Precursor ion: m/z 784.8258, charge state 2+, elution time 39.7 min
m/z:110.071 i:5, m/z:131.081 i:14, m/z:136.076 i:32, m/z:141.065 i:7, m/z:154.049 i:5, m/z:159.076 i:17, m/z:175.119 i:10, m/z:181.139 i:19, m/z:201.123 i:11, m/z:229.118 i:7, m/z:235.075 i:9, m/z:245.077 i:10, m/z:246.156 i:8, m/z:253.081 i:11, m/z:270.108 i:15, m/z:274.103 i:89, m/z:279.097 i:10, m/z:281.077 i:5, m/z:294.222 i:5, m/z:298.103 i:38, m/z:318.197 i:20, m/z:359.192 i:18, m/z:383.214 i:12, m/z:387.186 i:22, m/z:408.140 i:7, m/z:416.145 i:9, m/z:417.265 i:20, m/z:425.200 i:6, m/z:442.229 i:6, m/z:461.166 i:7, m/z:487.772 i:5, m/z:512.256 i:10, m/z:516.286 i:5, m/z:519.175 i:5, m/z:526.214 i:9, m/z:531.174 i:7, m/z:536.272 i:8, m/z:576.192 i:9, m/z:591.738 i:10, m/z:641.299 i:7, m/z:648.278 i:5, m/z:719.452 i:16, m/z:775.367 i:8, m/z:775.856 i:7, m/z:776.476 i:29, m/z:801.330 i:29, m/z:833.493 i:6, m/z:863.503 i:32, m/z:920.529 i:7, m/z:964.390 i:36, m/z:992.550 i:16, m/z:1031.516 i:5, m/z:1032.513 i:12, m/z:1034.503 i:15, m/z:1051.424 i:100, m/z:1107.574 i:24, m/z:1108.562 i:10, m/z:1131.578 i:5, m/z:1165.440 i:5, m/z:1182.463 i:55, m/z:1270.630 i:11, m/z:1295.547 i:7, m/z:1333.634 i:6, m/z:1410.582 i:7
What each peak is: y1+ at 175.119; y2+ at 246.156; y3+ at 383.214; y4+ at 512.256; y5+ at 641.299; y6+ at 801.330; y7+ at 964.390; y8+ at 1051.424; y8++ at 526.214; y9+ at 1182.463; y9++ at 591.738; y10+ at 1295.547; y10++ at 648.278; y11+ at 1410.582; b2+ at 159.076; b3+ at 274.103; b4+ at 387.186; y9-NH3+ at 1165.440; b2-H2O+ at 141.065; a2+ at 131.081; a4+ at 359.192; internal DL-CO at 201.123; internal DL at 229.118; immonium H at 110.071; immonium Y at 136.076
First choice: ASDLMSYC(cam)EQ(deam)HAR
Match probability: 99%
Modified residues: carbamidomethylation on C8 and deamidation on Q10
Elemental formula: C63H97N19O24S2
Monoisotopic mass: 1567.6395 Da
Error: -1.6 ppm
Species: Homo sapiens
Observed mass: 1567.637 Da
Residues whose order the peaks leave open: A1-S2

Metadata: Species of origin: Homo sapiens. Steady-state SILAC comparison of autophagy-deficient (Atg5 knockout) and wild-type primary human fibroblasts. Heavy-labeled wild-type cells with vector were mixed 1:1 with unlabeled Atg5-/- cells from quiescent cultures, then fractionated and analyzed by LC-MS/MS. The sample: run type: fraction series; material: primary fibroblasts, quiescent; genotype: mixed 1:1: Atg5 knockout and wild type with vector; method: SILAC 13C6 Arg/Lys heavy (wild type) vs light (Atg5-/-), high-pH fractionation, Q Exactive; silac mix: heavy wild type plus vector, light Atg5-/-; fraction: fraction 2. Which fragmentation method? HCD.